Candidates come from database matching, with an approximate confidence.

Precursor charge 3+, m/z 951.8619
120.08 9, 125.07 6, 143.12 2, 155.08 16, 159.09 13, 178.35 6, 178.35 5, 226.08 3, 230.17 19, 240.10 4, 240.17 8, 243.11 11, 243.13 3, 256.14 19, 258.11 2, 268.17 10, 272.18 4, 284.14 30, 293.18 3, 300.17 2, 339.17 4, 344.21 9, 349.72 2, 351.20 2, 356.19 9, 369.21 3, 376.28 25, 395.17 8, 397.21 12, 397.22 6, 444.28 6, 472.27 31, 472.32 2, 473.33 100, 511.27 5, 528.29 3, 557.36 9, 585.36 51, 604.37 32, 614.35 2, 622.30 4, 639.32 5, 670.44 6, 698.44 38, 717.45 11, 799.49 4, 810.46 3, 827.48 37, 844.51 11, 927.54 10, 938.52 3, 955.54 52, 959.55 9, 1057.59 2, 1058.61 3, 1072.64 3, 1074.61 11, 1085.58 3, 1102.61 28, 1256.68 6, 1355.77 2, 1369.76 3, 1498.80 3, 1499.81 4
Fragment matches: 120.08 [imm(F)], 155.08 [PG internal], 159.09 [imm(W)], 230.17 [whole tag], 240.10 [EQ-H2O internal], 243.11 [NQ internal], 243.13 [IE internal], 256.14 [PW-CO internal], 258.11 [EQ internal], 268.17 [PGI internal], 272.18 [WL-CO internal], 284.14 [PW internal], 300.17 [WL internal], 344.21 [b1], 356.19 [LNQ internal], 376.28 [y1], 397.21 [PGIE internal], 397.22 [PWL internal], 444.28 [a2], 472.27 [b2], 473.33 [y2], 511.27 [PWLN internal], 557.36 [a3], 585.36 [b3], 604.37 [y3], 639.32 [PWLNQ internal], 670.44 [a4], 698.44 [b4], 717.45 [y4], 799.49 [a5], 810.46 [b5-NH3], 827.48 [b5], 927.54 [a6], 938.52 [b6-NH3], 955.54 [b6], 959.55 [y6], 1072.64 [y7], 1074.61 [a7], 1085.58 [b7-NH3], 1102.61 [b7], 1256.68 [b9], 1355.77 [y9], 1369.76 [b10], 1498.80 [b11], 1499.81 [b11 M+1]
Peptide call: [TMT6plex]-NQLIEQFPGIEPWLNQIMPK[TMT6plex] [0.50]; else [TMT6plex]-NQLLEQFPGIEPWLNQIMPK[TMT6plex] [0.50]
These differ only by I and L, which have the same mass.
Neutral mass: 2852.564 Da

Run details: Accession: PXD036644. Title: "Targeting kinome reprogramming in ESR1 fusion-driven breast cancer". The study's record names Homo sapiens and Mus musculus. Sample details: material: patient-derived xenograft tumor; clinical group: ER-positive breast cancer; fraction: 04. The enzyme used for digestion was trypsin. Instrument: LTQ Orbitrap (fragmentation by HCD).